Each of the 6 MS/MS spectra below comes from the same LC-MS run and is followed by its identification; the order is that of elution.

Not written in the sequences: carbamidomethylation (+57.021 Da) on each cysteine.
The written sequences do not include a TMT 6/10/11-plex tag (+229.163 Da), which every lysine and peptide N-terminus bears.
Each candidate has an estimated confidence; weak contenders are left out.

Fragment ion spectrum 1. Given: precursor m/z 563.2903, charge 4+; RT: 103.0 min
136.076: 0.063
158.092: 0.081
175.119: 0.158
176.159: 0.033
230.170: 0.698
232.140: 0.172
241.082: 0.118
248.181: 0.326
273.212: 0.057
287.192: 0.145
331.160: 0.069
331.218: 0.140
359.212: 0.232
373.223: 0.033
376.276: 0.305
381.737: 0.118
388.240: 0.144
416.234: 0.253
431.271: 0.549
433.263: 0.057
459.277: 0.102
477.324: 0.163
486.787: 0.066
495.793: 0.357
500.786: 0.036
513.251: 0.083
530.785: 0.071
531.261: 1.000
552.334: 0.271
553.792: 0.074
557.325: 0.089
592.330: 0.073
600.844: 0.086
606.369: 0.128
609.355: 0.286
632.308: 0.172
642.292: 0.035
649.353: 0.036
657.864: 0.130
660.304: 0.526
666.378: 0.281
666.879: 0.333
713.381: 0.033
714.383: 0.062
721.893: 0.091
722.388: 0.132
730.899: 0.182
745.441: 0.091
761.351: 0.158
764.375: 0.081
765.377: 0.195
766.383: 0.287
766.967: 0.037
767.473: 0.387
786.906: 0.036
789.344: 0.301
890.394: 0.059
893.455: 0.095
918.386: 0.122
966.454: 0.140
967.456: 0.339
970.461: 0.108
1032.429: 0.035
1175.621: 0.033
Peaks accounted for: y1 +K (376.276) | y2 +T (477.324) | y3 +E (606.369) | y4(2+) +R (381.737) | y5(2+) +V (431.271) | y6(2+) +E (495.793) | y7(2+) +L (552.334) | y8(2+) +N (609.355) | y9(2+) +N (666.378) | y10(2+) +E (730.899) | b1 +G (287.192) | b2 +E (416.234) | b3 +D (531.261) | b4 +E (660.304) | b5 +E (789.344) | b6 +E (918.386) | b7 +N (1032.429) | y4-NH3 (745.441) | y4-NH3(2+) (373.223) | y6-H2O(2+) (486.787) | y8-NH3(2+) (600.844) | y9-NH3(2+) (657.864) | y10-H2O(2+) (721.893) | y10-NH3(2+) (722.388) | y11-NH3(2+) (786.906) | b3-H2O (513.251) | b4-H2O (642.292) | a2 (388.240) | a4 (632.308) | a5 (761.351) | a6 (890.394) | tag ion (230.170) | y9(2+) iso1 (666.879)
Likeliest peptide: GEDEEENNLEVRETK picked at isotope +1
Probability: 99%
Elemental formula: C87[13C]8H155N23[15N]2O37; Bond coverage: 14 of 14; Species: Homo sapiens; Order not fixed by the main ion series: none

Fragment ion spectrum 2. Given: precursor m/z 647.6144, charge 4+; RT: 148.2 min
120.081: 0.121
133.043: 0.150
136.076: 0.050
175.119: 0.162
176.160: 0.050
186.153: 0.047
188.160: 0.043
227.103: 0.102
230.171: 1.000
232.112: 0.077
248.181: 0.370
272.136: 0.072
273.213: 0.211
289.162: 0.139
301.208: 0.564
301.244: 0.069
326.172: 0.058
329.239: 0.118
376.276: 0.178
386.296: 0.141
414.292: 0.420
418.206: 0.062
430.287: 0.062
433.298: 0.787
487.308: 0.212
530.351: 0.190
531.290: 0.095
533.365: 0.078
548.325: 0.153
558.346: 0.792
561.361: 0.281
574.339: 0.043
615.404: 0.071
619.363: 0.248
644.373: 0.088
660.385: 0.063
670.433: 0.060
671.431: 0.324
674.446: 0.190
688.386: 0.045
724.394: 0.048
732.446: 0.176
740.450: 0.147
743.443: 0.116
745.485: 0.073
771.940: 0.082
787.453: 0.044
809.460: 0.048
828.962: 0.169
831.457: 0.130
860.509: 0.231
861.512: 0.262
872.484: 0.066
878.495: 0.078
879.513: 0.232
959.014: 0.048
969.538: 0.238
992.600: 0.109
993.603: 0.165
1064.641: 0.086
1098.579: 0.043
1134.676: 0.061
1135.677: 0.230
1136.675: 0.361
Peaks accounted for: y1 +R (175.119) | y2 +N (289.162) | y3 +E (418.206) | y4 +L (531.290) | y5 +L (644.373) | y6 +V (743.443) | y7 +E (872.484) | y8 +P (969.538) | y9 +E (1098.579) | y11(2+) +SK (771.940) | y12(2+) +N (828.962) | y13(2+) +V (878.495) | b1 +V (329.239) | b2 +T (430.287) | b3 +G (487.308) | b4 +A (558.346) | b5 +I (671.431) | b6 +C (831.457) | b11(2+) (809.460) | y2-NH3 (272.136) | a1 (301.244) | a4 (530.351) | PEV internal (326.172) | SKE internal (574.339) | NSKE internal (688.386) | immonium C(cam) (133.043) | tag ion (230.171)
Likeliest peptide: VTGAICVNSKEPEVLLENR picked at isotope +1
Probability: 99%
Elemental formula: C106[13C]8H194N28[15N]2O35S; Bond coverage: 17 of 18; Species: Homo sapiens; Order not fixed by the main ion series: S9-K10

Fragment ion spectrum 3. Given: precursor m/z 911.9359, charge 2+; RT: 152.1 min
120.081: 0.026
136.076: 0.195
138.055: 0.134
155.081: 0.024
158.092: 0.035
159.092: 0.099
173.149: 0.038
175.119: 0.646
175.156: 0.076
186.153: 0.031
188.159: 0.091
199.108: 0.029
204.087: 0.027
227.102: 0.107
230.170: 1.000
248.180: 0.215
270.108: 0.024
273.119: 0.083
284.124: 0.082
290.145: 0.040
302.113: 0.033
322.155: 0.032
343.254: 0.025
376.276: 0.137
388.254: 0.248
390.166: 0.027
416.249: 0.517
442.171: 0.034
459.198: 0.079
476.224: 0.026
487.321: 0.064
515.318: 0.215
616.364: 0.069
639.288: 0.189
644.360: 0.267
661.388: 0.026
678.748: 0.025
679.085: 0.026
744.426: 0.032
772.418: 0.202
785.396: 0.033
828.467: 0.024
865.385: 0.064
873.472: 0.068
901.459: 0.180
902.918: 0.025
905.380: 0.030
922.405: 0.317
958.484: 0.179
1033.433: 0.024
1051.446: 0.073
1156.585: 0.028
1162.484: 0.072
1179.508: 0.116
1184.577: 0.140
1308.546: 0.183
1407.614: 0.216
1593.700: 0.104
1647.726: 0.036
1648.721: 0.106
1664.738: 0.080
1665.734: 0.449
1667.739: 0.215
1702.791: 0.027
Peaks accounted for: y1 +R (175.119) | y2 +D (290.145) | y3 +W (476.224) | y4 +Y (639.288) | y6 +PE (865.385) | y7 +G (922.405) | y8 +E (1051.446) | y9 +Q (1179.508) | y10 +E (1308.546) | y11 +V (1407.614) | b1 +W (416.249) | b2 +V (515.318) | b3 +E (644.360) | b4 +Q (772.418) | b5 +E (901.459) | b6 +G (958.484) | b8 +PE (1184.577) | y1-NH3 (158.092) | y2-NH3 (273.119) | y3-NH3 (459.198) | y7-NH3 (905.380) | y8-H2O (1033.433) | y9-NH3 (1162.484) | a1 (388.254) | a2 (487.321) | a3 (616.364) | a4 (744.426) | a8 (1156.585) | GP internal (155.081) | PE-CO internal (199.108) | PE internal (227.102) | EGP internal (284.124) | WD internal (302.113) | PEY internal (390.166) | immonium Y (136.076) | immonium W (159.092) | tag ion (230.170)
Likeliest peptide: WVEQEGPEYWDR
Probability: 99%
Elemental formula: C81[13C]4H116N19[15N]O25; Bond coverage: 10 of 11; Species: Homo sapiens; Cleavage: one end was not made by the enzyme; Order not fixed by the main ion series: P7-E8

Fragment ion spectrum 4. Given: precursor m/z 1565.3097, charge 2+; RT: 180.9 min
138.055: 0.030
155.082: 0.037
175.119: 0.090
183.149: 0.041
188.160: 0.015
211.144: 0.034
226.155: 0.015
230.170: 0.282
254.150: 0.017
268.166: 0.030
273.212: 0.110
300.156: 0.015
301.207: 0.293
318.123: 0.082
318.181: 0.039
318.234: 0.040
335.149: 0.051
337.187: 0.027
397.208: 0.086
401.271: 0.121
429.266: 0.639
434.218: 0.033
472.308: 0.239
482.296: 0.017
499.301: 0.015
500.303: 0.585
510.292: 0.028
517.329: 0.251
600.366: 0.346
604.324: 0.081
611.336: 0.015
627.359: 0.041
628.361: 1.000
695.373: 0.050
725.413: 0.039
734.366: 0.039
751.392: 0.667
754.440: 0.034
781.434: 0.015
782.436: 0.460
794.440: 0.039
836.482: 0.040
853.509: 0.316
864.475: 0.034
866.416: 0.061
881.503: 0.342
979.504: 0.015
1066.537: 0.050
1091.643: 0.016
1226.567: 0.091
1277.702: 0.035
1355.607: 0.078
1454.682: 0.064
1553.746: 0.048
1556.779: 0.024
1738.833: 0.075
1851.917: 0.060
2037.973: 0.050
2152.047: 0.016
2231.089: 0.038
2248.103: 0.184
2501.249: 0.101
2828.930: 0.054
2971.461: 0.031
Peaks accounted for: y1 +R (175.119) | y2 +C (335.149) | y3 +V (434.218) | y5 +GL (604.324) | y6 +F (751.392) | y7 +D (866.416) | y8 +L (979.504) | y9 +S (1066.537) | y10 +C (1226.567) | y11 +E (1355.607) | y12 +V (1454.682) | y13 +V (1553.746) | y15 +GQ (1738.833) | y16 +L (1851.917) | y18 +GE (2037.973) | y20 +PL (2248.103) | y23 +PGV (2501.249) | b1 +A (301.207) | b2 +Q (429.266) | b3 +A (500.303) | b4 +Q (628.361) | b5 +P (725.413) | b6 +G (782.436) | b7 +V (881.503) | b9 +PL (1091.643) | b11 +GE (1277.702) | y2-NH3 (318.123) | y6-NH3 (734.366) | y20-NH3 (2231.089) | b3-H2O (482.296) | b4-NH3 (611.336) | b7-NH3 (864.475) | a1 (273.212) | a2 (401.271) | a3 (472.308) | a4 (600.366) | a6 (754.440) | a7 (853.509) | PG internal (155.082) | PL-CO internal (183.149) | PL internal (211.144) | PGV internal (254.150) | PLG internal (268.166) | LGE internal (300.156) | FGL internal (318.181) | PLGE internal (397.208) | PLGEL internal (510.292) | tag ion (230.170)
Likeliest peptide: AQAQPGVPLGELGQVVECSLDFGLVCR picked at isotope +1
Probability: 99%
Elemental formula: C133[13C]4H223N36[15N]O42S2; Bond coverage: 22 of 26; Species: Homo sapiens; Order not fixed by the main ion series: P8-L9, G10-E11, G13-Q14, G23-L24

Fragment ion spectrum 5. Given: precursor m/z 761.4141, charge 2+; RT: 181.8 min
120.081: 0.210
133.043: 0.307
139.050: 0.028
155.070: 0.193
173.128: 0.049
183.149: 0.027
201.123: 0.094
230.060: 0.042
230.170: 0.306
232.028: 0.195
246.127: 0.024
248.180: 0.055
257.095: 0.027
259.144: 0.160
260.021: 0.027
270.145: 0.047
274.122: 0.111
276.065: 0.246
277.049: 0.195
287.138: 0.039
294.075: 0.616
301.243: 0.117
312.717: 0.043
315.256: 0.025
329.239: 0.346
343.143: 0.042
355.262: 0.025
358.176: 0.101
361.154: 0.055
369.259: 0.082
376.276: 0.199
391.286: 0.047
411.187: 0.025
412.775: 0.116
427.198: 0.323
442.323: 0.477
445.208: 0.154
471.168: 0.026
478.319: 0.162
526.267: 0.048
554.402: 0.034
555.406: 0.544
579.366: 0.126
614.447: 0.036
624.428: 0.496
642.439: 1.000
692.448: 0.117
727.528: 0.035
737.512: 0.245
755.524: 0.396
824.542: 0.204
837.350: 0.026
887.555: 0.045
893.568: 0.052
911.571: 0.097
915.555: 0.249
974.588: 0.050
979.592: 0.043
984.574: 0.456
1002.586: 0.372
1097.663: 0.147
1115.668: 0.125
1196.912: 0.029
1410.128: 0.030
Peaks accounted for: y2 +CD (294.075) | b1 +V (329.239) | b2 +L (442.323) | b3 +L (555.406) | b4 +S (642.439) | b5 +I (755.524) | b6 +C (915.555) | b7 +S (1002.586) | b8 +L (1115.668) | y2-H2O (276.065) | b4-H2O (624.428) | b5-H2O (737.512) | b7-H2O (984.574) | b8-H2O (1097.663) | a1 (301.243) | a4 (614.447) | a5 (727.528) | a6 (887.555) | a7 (974.588) | LS-CO internal (173.128) | LS internal (201.123) | IC-CO internal (246.127) | IC internal (274.122) | SIC-H2O internal (343.143) | SIC internal (361.154) | immonium C(cam) (133.043) | tag ion (230.170)
Likeliest peptide: VLLSICSLLCD
Probability: 99%
Elemental formula: C63[13C]4H117N14[15N]O20S2; Bond coverage: 9 of 10; Cleavage: one end was not made by the enzyme; Order not fixed by the main ion series: C10-D11

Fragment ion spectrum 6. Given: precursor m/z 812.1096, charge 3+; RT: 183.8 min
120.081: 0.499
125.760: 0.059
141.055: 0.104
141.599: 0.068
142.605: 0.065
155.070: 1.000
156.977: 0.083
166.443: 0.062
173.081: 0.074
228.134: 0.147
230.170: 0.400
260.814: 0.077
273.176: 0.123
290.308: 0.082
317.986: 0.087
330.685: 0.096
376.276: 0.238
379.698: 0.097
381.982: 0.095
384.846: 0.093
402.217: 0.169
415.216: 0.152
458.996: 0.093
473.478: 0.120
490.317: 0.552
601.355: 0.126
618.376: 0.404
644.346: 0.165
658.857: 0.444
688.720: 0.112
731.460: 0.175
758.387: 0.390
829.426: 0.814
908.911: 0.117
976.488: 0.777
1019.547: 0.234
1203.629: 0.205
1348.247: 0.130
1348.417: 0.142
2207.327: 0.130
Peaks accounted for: y1 +K (376.276) | y2 +N (490.317) | y3 +Q (618.376) | y4 +I (731.460) | y6 +QC (1019.547) | b2 +GD (402.217) | b4 +LE (644.346) | b5 +N (758.387) | b6 +A (829.426) | b7 +F (976.488) | b9 +LN (1203.629) | y3-NH3 (601.355) | LN internal (228.134) | immonium F (120.081) | tag ion (230.170)
Likeliest peptide: GDLENAFLNLVQCIQNK
Probability: 99%
Elemental formula: C101[13C]8H178N26[15N]2O32S; Bond coverage: 11 of 16; Species: Homo sapiens; Order not fixed by the main ion series: G1-D2, L3-E4, L8-N9, L10-V11, Q12-C13

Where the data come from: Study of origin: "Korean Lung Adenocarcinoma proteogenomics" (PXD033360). The sample originates from Homo sapiens. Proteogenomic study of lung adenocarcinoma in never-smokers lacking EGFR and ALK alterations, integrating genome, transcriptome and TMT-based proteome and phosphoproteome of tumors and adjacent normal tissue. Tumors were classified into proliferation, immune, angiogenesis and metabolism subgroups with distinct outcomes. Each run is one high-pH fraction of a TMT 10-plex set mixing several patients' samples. Experimental condition: material: lung tissue; clinical group: never-smoker lung adenocarcinoma without EGFR or ALK alteration; extract: tryptic peptides, high-pH reversed-phase fraction, global proteome; fraction: 21. Enzyme: trypsin. Fragmentation was carried out by HCD, with Q Exactive as the instrument.